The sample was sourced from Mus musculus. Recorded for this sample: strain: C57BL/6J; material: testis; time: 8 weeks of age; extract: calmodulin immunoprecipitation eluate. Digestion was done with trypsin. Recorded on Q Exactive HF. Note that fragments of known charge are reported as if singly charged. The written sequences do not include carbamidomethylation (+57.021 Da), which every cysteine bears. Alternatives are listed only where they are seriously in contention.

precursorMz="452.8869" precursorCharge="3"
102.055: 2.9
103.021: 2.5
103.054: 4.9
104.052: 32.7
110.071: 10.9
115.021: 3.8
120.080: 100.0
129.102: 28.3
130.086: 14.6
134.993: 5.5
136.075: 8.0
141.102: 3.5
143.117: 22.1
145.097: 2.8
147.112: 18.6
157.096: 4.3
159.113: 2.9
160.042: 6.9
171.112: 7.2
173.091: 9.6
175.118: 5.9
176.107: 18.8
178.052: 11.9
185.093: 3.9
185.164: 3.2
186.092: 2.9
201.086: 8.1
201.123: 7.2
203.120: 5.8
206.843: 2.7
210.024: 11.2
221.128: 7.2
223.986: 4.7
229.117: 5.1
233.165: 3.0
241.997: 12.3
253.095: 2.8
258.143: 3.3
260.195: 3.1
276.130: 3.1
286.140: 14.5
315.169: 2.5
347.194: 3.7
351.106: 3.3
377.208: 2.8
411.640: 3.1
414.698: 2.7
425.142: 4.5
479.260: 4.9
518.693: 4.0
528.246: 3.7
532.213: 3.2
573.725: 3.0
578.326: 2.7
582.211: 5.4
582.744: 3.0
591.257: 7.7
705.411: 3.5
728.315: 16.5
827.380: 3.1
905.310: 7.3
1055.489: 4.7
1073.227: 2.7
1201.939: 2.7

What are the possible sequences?
MGIDLVHDEAEK
Estimated probability: 99%

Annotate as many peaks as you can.
102.055 Imm-E
104.052 Imm-M
110.071 Imm-H
129.102 y1-H2O
130.086 y1-NH3
147.112 y1
258.143 y2-H2O
286.140 internal-GID
347.194 y3
528.246 y9++
591.257 y5
728.315 y6
827.380 y7
1055.489 y9